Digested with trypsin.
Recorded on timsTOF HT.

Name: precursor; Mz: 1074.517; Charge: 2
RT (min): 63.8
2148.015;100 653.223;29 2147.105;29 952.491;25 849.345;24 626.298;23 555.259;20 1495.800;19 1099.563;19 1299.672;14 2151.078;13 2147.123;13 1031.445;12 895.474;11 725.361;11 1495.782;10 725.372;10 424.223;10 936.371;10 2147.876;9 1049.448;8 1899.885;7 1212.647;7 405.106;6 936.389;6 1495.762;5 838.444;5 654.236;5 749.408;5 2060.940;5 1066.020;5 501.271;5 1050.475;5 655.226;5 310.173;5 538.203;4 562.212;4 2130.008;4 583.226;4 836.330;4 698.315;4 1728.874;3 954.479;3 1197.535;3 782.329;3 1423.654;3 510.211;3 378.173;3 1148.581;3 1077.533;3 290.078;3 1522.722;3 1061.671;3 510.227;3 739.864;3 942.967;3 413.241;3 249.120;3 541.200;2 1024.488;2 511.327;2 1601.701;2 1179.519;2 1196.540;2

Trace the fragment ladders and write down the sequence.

The precursor, m/z 1074.517 with charge state 2+, has neutral mass 2147.019 Da.

y series from the C-terminal end, starting value H2O + H+ (19.018):
y2 310.173: +291.155 = a gap that fits K + Y (order open)
y3 424.223: +114.050 = N
y4 555.259: +131.036 = M
y5 626.298: +71.039 = A
y6 725.361: +99.063 = V
y7 838.444: +113.083 = L/I
y8 895.474: +57.030 = G
y9 952.491: +57.017 = G
y10 1099.563: +147.072 = F
y11 1212.647: +113.084 = L/I
y12 1299.672: +87.025 = S
y14 1495.800: +196.128 = a gap that fits P + V (order open)
y(n) 1899.885: +404.085 = a gap of unknown composition
Remaining mass between the last y ion and MH+: 248.14 = a gap of unknown composition

b ladder, read from the N-terminal end, beginning with a proton (1.007):
b2 249.120: +248.113 = a gap that fits F + T (order open)
b3 378.173: +129.053 = E
b4 538.203: +160.030 = C(+57.02)
b5 653.223: +115.020 = D
b7 849.345: +196.122 = a gap that fits P + V (order open)
b8 936.371: +87.026 = S
b9 1049.448: +113.077 = L/I
b(n) 1423.654: +374.206 = a gap of unknown composition
b(n) 1522.722: +99.068 = V

Result: [248.113]EC[Carbamidomethyl]D[196.122]SLFGGLVAMN[291.155], incomplete where a mass is shown. L = Leu or Ile.

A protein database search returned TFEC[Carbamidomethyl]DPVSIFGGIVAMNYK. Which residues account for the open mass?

Gap 248.113 -> TF (248.116)
Gap 196.122 -> PV (196.121)
Gap 291.155 -> YK (291.158)
Calculated mass 2147.007 Da; observed 2147.019 Da.

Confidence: near certain
Peak assignments: y2 = 310.17 | y3 = 424.22 | y4 = 555.26 | y5 = 626.30 | y6 = 725.36 | y7 = 838.44 | y8 = 895.47 | y9 = 952.49 | y10 = 1099.56 | y11 = 1212.65 | y12 = 1299.67 | y14 = 1495.80 | y17 = 1899.89 | b2 = 249.12 | b3 = 378.17 | b4 = 538.20 | b5 = 653.22 | b7 = 849.35 | b8 = 936.37 | b9 = 1049.45 | b10 = 1196.54 | b13 = 1423.65 | b14 = 1522.72 | b9-H2O = 1031.45 | p = 2148.02 | int(EC[Carbamidomethyl]) = 290.08 | int(EC[Carbamidomethyl]D) = 405.11